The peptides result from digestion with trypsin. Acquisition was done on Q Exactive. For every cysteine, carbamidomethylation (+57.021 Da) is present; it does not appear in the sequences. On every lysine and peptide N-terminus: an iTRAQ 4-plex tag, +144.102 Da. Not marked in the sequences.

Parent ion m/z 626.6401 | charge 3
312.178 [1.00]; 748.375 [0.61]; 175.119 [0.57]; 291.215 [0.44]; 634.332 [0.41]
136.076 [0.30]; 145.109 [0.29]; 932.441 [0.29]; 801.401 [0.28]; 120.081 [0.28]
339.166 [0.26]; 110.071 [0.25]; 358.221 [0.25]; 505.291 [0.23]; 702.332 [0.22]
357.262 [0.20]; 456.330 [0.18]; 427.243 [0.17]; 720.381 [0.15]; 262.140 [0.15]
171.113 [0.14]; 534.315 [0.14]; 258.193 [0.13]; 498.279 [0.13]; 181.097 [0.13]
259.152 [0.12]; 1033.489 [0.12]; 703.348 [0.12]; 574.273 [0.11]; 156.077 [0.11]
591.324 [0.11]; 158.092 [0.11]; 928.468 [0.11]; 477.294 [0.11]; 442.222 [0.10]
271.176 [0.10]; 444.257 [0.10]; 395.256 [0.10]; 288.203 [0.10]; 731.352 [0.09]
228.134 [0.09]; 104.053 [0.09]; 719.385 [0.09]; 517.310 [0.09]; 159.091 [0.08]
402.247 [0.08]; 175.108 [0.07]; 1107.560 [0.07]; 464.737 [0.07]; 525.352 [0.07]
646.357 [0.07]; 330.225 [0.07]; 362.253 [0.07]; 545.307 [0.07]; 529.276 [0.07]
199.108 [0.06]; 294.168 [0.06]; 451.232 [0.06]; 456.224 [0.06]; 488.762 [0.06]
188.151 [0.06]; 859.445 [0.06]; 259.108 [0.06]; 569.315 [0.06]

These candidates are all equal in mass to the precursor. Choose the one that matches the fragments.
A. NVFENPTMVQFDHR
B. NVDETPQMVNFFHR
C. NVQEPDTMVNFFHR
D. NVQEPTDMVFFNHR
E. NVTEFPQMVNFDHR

Selected: A, NVFENPTMVQFDHR. b and y ions matched: 12 for A, 5 for B, 4 for C, 4 for D and 5 for E.

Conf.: 99%
Explained peaks: Imm-M at 104.05 | Imm-H at 110.07 | Imm-F at 120.08 | intact tag at 145.11 | y(1)-NH3 at 158.09 | int PT-CO at 171.11 | y(1) at 175.12 | int PT-H2O at 181.10 | int PT at 199.11 | int VQ at 228.13 | b(1) at 259.15 | y(2)-H2O at 294.17 | y(2) at 312.18 | a(2) at 330.23 | b(2) at 358.22 | a(3) at 477.29 | b(3) at 505.29 | y(4) at 574.27 | b(4) at 634.33 | y(5) at 702.33 | a(5) at 720.38 | b(5)-NH3 at 731.35 | b(5) at 748.38 | y(6) at 801.40 | b(7)-H2O at 928.47 | y(7) at 932.44 | y(8) at 1033.49